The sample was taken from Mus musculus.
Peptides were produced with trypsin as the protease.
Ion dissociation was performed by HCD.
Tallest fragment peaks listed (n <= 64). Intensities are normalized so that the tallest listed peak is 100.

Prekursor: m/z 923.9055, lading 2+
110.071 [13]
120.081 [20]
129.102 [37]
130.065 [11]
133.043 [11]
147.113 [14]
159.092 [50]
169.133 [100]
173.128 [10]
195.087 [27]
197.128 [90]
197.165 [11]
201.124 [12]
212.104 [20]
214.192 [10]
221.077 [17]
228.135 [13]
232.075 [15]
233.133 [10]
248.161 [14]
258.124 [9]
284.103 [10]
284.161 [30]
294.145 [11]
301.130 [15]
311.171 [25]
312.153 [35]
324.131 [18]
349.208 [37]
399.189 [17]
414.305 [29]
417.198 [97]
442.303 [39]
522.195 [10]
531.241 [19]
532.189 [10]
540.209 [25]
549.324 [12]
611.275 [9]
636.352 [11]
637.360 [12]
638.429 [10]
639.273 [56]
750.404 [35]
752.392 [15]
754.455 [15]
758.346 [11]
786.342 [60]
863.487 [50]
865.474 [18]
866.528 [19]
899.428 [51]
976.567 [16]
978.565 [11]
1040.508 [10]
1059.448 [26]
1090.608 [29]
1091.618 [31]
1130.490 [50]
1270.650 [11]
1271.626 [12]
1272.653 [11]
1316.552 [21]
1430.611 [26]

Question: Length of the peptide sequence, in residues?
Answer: The peptide is 16 residues long.

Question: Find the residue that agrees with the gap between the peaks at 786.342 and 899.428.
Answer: Spacing 113.086 -> leucine or isoleucine (L/I), residue mass 113.084.

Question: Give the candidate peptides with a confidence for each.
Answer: GHESEVFIC(+57.02)AWNPVSD
Reliability: 99%

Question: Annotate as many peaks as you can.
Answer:
m/z 110.071: imm H
m/z 120.081: imm F
m/z 133.043: imm C(cam)
m/z 159.092: imm W
m/z 195.087: b2
m/z 221.077: y2
m/z 284.161: PVS internal
m/z 311.171: NPV internal
m/z 324.131: b3
m/z 399.189: y4-H2O
m/z 417.198: y4
m/z 522.195: b5-H2O
m/z 531.241: y5
m/z 540.209: b5
m/z 611.275: a6
m/z 639.273: b6
m/z 758.346: a7
m/z 786.342: b7
m/z 899.428: b8
m/z 1059.448: b9
m/z 1130.490: b10
m/z 1316.552: b11
m/z 1430.611: b12

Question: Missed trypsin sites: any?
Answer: No.